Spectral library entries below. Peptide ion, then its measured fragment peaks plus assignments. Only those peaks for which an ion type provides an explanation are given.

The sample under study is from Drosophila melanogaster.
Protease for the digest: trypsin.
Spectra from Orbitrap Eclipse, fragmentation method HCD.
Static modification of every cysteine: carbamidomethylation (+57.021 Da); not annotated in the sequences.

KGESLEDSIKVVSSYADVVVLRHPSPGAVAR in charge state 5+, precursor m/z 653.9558
173.128 → 348 internal SL-CO
175.119 → 80 y1
185.092 → 53 internal PS
201.123 → 256 internal SL
228.134 → 95 internal GAV
285.672 → 375 y6++
377.714 → 119 y8++
473.283 → 136 y5
486.628 → 83 y14+++
524.294 → 63 y10++
570.336 → 740 y6
580.836 → 323 y11++
584.812 → 56 b11-H2O++
593.821 → 149 b11++
630.370 → 999 y12++
643.353 → 100 b12++
650.552 → 56 prec-NH3^5
657.366 → 70 y7
671.391 → 58 y13-NH3++
679.904 → 990 y13++
721.381 → 58 b14-H2O++
721.880 → 66 b14-H2O++ M+1
729.438 → 215 y14++
730.385 → 209 b14++
754.418 → 88 y8
759.352 → 126 b7
786.951 → 380 y15++
792.435 → 74 b22+++
811.917 → 94 b15++
822.469 → 178 y16++
838.115 → 54 b23+++
838.448 → 120 b23+++ M+1
846.382 → 86 b8
891.476 → 90 y9
904.948 → 598 b17++
941.460 → 57 b9-H2O
947.510 → 55 y18++
954.481 → 80 b18++
959.466 → 372 b9
991.032 → 107 y19++
1087.561 → 58 b10
1186.637 → 57 b11
1285.697 → 62 b12
ID confidence: secure, 99%

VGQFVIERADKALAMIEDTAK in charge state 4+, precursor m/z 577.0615
157.097 → 346 b2
157.133 → 158 internal AL-CO
185.128 → 128 internal AL
186.087 → 525 internal GQ
201.123 → 187 y2-NH3
218.150 → 151 y2
219.149 → 285 internal FV-CO
247.144 → 155 internal FV
285.156 → 234 b3
319.198 → 332 y3
333.155 → 343 internal GQF
387.203 → 125 internal ALAM
432.223 → 154 b4
434.224 → 221 y4
563.266 → 523 y5
625.339 → 173 y17+++
674.362 → 290 y18+++
676.350 → 571 y6
736.054 → 370 y20+++
807.389 → 843 y7
831.432 → 199 y15++
878.425 → 999 y8
887.969 → 645 y16++
937.503 → 410 y17++
991.509 → 460 y9
1011.035 → 473 y18++
1062.545 → 274 y10
ID confidence: secure, 99%

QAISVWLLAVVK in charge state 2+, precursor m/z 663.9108
129.102 → 527 y1-H2O
130.086 → 165 y1-NH3
143.118 → 139 internal AV-CO
147.112 → 292 y1
159.092 → 190 immonium W
159.113 → 121 internal SV-CO
171.113 → 88 internal AV
172.108 → 337 a2
173.128 → 201 internal IS-CO
182.092 → 315 b2-H2O
183.113 → 110 internal IS-H2O
185.128 → 99 internal AI
187.107 → 101 internal SV
200.103 → 477 b2
201.123 → 135 internal IS
227.175 → 88 internal LL
246.181 → 260 y2
295.177 → 127 b3-H2O
296.161 → 292 b3-NH3
300.170 → 99 internal WL
313.187 → 388 b3
345.249 → 161 y3
382.209 → 93 b4-H2O
383.191 → 129 b4-NH3
397.281 → 117 internal LLAV
416.286 → 226 y4
484.291 → 139 internal WLLA
486.270 → 127 internal ISVW
529.371 → 266 y5
642.453 → 283 y6
654.905 → 420 prec-H2O++
668.339 → 94 b6-NH3
780.439 → 191 b7-H2O
828.533 → 999 y7
893.523 → 155 b8-H2O
927.600 → 376 y8
964.559 → 209 b9-H2O
1014.633 → 755 y9
1063.628 → 105 b10-H2O
1127.717 → 510 y10
ID confidence: secure, 99%

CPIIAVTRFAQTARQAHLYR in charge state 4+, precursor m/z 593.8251
175.119 → 96 y1
183.149 → 128 internal PI-CO
211.144 → 73 internal PI
230.096 → 53 a2
240.080 → 34 b2-H2O
258.091 → 49 b2
371.175 → 221 b3
553.818 → 87 y19++++
554.068 → 131 y19++++ M+1
573.645 → 64 y14+++
589.323 → 269 prec-H2O++++
589.573 → 469 prec-NH3++++
589.823 → 350 prec-NH3++++ M+1
606.668 → 171 y15+++
630.347 → 742 y16+++
668.042 → 999 y17+++
705.736 → 752 y18+++
731.389 → 51 y12++
738.087 → 475 y19+++
787.419 → 35 y6
851.451 → 63 y14-NH3++
900.983 → 50 y15-NH3++
936.503 → 89 y16-NH3++
ID confidence: secure, 99%

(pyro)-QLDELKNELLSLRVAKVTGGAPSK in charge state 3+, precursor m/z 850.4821
185.092 → 75 internal PS
197.128 → 89 a2
225.123 → 81 b2
234.145 → 182 y2
242.186 → 74 internal LK
245.076 → 484 internal DE
313.187 → 147 y3-H2O
331.197 → 999 y3
340.150 → 298 b3
402.234 → 72 y4
441.198 → 85 a4
451.182 → 88 b4-H2O
469.192 → 460 b4
516.278 → 73 y6
582.277 → 89 b5
617.324 → 126 y7
685.908 → 176 y14++
716.395 → 70 y8
737.433 → 76 y21+++
737.767 → 118 y21+++ M+1
742.450 → 168 y15++
775.775 → 103 y22+++
798.992 → 213 y16++
824.414 → 90 b7
844.809 → 536 prec-NH3+++
863.513 → 199 y17++
864.014 → 233 y17++ M+1
911.529 → 83 y18-H2O++
912.027 → 137 y18-NH3++
917.524 → 100 b16++
920.534 → 851 y18++
953.456 → 120 b8
976.072 → 102 y19-NH3++
984.582 → 698 y19++
1041.125 → 169 y20++
1041.624 → 239 y20++ M+1
1074.604 → 68 b20++
1101.613 → 94 b21-NH3++
1110.121 → 504 b21++
ID confidence: secure, 99%